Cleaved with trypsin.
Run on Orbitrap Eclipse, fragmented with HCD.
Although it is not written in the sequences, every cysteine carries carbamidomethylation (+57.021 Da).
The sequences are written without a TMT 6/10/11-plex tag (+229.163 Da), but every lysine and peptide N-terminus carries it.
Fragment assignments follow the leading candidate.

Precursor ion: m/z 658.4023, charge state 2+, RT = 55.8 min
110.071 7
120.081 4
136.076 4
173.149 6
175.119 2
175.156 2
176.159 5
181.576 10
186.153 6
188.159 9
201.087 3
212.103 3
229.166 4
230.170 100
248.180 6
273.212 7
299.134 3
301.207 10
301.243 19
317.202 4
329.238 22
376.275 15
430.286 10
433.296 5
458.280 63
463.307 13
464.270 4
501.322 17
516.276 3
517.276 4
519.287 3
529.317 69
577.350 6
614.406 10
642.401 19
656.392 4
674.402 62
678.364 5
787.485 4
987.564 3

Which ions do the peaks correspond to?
{"y1": 376.28, "y2": 463.31, "y3": 577.35, "y4": 674.40, "y5": 787.49, "y7": 987.56, "b1": 329.24, "b2": 458.28, "b3": 529.32, "b4": 642.40, "y4-H2O": 656.39, "a1": 301.24, "a2": 430.29, "a3": 501.32, "a4": 614.41, "int(EA)": 201.09, "int(PN)": 212.10, "int(PNS)": 299.13, "whole tag": 230.17}

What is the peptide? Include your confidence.
VEAIPNSK
Est. probability: 99%

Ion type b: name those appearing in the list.
b1, b2, b3 and b4.

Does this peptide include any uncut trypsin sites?
Count: 0.